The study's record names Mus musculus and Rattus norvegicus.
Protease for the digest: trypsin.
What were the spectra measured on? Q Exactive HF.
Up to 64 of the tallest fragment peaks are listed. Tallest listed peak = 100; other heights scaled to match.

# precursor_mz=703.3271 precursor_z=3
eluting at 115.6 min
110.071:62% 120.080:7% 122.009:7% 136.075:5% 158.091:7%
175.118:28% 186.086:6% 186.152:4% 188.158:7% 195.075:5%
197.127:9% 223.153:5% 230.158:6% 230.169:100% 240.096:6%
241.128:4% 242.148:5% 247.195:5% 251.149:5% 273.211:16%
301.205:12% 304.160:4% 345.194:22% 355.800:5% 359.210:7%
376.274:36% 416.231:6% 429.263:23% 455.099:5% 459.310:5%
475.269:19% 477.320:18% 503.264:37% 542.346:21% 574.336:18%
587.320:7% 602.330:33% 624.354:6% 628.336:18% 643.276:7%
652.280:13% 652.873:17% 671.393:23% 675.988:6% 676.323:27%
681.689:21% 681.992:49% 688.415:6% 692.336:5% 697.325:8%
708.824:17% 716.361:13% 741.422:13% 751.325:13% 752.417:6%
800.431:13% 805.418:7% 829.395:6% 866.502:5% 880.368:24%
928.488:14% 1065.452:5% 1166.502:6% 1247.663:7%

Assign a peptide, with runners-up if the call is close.
(+229.16)-EGSVC(+45.99)EQGTHLQLM(+15.99)ER
Est. probability: 99%

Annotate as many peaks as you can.
110.071 = H immonium | 158.091 = y1-NH3 | 175.118 = y1 | 230.169 = cleaved tag | 304.160 = y2 | 359.210 = b1 | 416.231 = b2 | 475.269 = a3 | 503.264 = b3 | 574.336 = a4 | 602.330 = b4 | 628.336 = y5-CH4SO | 643.276 = b10-H2O^2 | 652.280 = b10^2 | 681.992 = p-CH4SO^3 | 692.336 = y5 | 697.325 = p-H2O^3 | 708.824 = b11^2 | 741.422 = y6-CH4SO | 751.325 = b5 | 805.418 = y6 | 829.395 = b13^2 | 880.368 = b6 | 1065.452 = b8 | 1166.502 = b9